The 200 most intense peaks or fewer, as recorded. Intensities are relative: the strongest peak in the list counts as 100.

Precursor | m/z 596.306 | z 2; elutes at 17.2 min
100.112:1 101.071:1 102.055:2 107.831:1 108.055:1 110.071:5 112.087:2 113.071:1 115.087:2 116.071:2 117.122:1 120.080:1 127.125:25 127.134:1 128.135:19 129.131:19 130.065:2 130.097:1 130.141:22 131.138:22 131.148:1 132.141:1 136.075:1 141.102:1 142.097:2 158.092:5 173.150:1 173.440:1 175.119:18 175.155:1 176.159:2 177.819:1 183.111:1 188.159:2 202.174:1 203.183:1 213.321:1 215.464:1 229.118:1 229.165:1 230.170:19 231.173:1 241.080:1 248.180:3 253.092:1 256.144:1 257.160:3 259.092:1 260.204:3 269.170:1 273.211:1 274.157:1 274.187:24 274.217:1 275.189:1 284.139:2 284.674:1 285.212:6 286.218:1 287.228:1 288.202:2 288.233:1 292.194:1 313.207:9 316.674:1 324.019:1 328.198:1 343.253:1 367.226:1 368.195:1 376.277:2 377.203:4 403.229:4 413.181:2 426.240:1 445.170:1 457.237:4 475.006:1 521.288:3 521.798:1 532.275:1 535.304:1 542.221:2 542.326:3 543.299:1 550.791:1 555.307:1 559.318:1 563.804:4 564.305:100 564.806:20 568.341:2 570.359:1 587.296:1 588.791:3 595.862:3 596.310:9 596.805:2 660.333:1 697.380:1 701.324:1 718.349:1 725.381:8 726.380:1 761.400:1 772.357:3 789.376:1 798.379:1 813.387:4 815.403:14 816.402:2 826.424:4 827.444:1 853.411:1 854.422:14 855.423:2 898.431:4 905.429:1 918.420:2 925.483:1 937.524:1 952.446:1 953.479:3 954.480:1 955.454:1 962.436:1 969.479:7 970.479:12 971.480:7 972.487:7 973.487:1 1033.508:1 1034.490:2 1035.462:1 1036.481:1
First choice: [TMT6plex]-M[Oxidation]PWEEVR - firm
Mods: a TMT 6/10/11-plex tag on the N-terminus and oxidation on M1 | Chemical formula: C50[13C]4H83N12[15N]O15S | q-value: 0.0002 | Observed mass: 1190.597 Da | Order not fixed by the main ion series: none
Fragment annotation:
175.12	y_1
274.19	y_2
403.23	y_3
532.28	y_4
718.35	y_5
815.40	y_6
377.20	b_1
660.33	b_3
789.38	b_4
918.42	b_5
158.09	y_1-NH3
257.16	y_2-NH3
701.32	y_5-NH3
798.38	y_6-NH3
725.38	b_4-CH4SO
854.42	b_5-CH4SO
564.31	p-CH4SO²⁺
587.30	p-H2O²⁺
413.18	int. PWE
445.17	int. WEE
542.22	int. PWEE
102.06	imm. E
112.09	imm. R-NH3
230.17	intact tag
127.13	reporter ion
127.13	reporter ion
128.14	reporter ion
129.13	reporter ion
130.14	reporter ion
131.14	reporter ion
131.15	reporter ion
132.14	reporter ion 13C
231.17	intact tag 13C
275.19	y_2 13C
564.81	p-CH4SO²⁺ 13C
726.38	b_4-CH4SO 13C
816.40	y_6 13C
855.42	b_5-CH4SO 13C

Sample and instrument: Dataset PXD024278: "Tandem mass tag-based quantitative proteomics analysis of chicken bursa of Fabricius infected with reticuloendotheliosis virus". This sample is of Gallus gallus origin. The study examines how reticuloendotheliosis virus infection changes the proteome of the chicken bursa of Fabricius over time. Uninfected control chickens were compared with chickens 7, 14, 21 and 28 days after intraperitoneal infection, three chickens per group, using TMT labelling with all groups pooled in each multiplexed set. The sample: strain: specific-pathogen-free chicken; material: bursa of Fabricius; fraction: 5. The proteins had been digested by trypsin. The spectra come from Q Exactive Plus, and fragmentation was by HCD.